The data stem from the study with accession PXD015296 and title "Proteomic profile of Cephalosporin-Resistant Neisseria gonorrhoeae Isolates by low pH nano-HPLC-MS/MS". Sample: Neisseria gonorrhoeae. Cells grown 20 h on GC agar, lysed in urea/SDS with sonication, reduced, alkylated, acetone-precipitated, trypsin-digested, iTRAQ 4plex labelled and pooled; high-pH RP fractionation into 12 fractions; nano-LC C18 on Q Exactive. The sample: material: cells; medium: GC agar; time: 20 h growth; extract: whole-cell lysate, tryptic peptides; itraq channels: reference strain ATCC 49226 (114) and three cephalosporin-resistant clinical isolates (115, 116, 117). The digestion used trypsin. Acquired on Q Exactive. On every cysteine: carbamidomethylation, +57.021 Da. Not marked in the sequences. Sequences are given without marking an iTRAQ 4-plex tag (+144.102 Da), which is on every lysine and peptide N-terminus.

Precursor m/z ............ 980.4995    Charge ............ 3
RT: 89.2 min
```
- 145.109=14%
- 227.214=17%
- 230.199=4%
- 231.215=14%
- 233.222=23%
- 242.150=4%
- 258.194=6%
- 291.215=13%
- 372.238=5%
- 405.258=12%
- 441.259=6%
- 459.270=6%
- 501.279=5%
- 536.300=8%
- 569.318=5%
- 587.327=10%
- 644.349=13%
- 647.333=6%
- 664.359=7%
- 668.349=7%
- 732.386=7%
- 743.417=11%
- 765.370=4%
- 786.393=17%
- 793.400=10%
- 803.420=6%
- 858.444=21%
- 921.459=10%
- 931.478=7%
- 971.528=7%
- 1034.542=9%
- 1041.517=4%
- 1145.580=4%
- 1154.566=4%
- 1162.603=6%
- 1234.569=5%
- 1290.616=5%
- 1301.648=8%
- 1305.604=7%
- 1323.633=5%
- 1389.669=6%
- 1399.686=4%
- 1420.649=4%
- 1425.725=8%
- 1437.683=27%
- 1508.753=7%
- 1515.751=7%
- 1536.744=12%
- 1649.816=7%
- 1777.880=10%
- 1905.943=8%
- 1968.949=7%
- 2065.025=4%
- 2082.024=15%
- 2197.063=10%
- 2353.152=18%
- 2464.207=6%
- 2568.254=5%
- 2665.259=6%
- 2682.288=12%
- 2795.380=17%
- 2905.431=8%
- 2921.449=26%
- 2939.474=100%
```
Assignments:
145.109 intact tag
230.199 a1
242.150 internal-LQ
258.194 b1
291.215 y1
372.238 b2
405.258 y2
441.259 b3-H2O
459.270 b3
536.300 y3
569.318 b4-H2O
587.327 b4
644.349 b5
647.333 y4-NH3
664.359 y4
743.417 b6
793.400 y5
858.444 b7
921.459 y6
971.528 b8
1034.542 y7
1041.517 y16^2
1145.580 y8-NH3
1162.603 y8
1305.604 b11-H2O
1323.633 b11
1420.649 b12-NH3
1437.683 b12
1508.753 a13
1536.744 b13
1649.816 b14
1777.880 b15
1905.943 b16
1968.949 y15
2065.025 y16-NH3
2082.024 y16
2197.063 y17
2353.152 y19
2464.207 y20-NH3
2568.254 y21
2665.259 y22-NH3
2682.288 y22
2939.474 precursor
Best hit: LNSQGVDLSNENVLQQLQEQMNK with a sodium ion in place of a proton (+21.982 Da); the site is not settled, fairly high
Protein's organism: Neisseria gonorrhoeae